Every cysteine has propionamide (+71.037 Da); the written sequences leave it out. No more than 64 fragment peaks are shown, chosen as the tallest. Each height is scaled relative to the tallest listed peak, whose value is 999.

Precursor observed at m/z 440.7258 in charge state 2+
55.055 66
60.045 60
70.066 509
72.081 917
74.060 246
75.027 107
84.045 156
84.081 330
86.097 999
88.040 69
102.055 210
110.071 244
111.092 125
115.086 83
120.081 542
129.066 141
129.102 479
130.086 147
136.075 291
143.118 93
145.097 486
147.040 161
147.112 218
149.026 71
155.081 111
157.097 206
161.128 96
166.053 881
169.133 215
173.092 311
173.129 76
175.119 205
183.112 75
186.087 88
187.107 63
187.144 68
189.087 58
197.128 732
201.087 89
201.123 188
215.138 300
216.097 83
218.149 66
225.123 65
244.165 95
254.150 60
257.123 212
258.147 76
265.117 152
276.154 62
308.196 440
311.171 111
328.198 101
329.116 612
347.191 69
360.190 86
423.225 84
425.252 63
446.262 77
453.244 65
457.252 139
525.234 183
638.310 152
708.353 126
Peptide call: TAFDVAEK
Estimated confidence: 85%
Next best: something unlisted (15%)
Molecular formula: C39H61N9O14 | Theoretical neutral mass: 879.4338 Da | Share of listed intensity explained: 34% | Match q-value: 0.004 | Neutral mass: 879.437 Da | Residues the ladder does not order: T1-A2, F3-D4
Labelled peaks: y1 = 147.112; y2 = 276.154; y3 = 347.191; y4 = 446.262; y6 = 708.353; b2 = 173.092; y1-H2O = 129.102; y1-NH3 = 130.086; y2-H2O = 258.147; b2-H2O = 155.081; a1 = 74.060; a2 = 145.097; V immonium = 72.081; E-H2O immonium = 84.045; K-NH3 immonium = 84.081; D immonium = 88.040; E immonium = 102.055; F immonium = 120.081

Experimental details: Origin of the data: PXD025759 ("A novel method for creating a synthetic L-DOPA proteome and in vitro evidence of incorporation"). Sampled organism(s): Homo sapiens. Digestion: trypsin. The peptides were measured on Q Exactive.